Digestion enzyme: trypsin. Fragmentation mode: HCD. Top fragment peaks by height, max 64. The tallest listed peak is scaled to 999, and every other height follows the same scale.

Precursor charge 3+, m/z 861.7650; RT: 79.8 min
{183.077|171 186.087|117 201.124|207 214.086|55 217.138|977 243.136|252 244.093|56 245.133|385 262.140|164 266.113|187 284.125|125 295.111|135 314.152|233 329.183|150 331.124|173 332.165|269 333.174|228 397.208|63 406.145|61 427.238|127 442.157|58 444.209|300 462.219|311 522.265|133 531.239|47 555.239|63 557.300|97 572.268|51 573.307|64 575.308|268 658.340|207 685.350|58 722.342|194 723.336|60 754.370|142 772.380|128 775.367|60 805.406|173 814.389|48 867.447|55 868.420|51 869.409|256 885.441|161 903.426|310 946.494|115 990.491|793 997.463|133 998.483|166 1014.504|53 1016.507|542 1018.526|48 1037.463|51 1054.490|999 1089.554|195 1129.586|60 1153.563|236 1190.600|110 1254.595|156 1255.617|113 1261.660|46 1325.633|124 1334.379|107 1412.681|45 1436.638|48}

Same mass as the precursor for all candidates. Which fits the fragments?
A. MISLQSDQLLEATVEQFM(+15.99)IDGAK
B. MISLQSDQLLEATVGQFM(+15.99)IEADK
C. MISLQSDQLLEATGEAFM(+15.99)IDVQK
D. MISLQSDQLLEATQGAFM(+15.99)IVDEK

Answer: B (MISLQSDQLLEATVGQFM(+15.99)IEADK). Matched b and y fragment ions: 11 for A, 18 for B, 10 for C and 10 for D.

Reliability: 99%
Fragment annotation: int(GQ) 186.087, int(IS) 201.124, a2 217.138, int(LE) 243.136, int(DQ) 244.093, b2 245.133, y2 262.140, int(FM(+15.99)) 295.111, b3-H2O 314.152, int(SLQ) 329.183, int(QSD) 331.124, b3 332.165, y3 333.174, b4-H2O 427.238, y4-H2O 444.209, y4 462.219, y5-H2O 557.300, b5 573.307, y5 575.308, y6-CH4SO 658.340, y6 722.342, b7 775.367, y7-CH4SO 805.406, y7 869.409, b8 903.426, y9-CH4SO 990.491, y8 997.463, b9 1016.507, y9-NH3 1037.463, y9 1054.490, y10-CH4SO 1089.554, b10 1129.586, y10 1153.563, y11-CH4SO 1190.600, y11 1254.595, y12 1325.633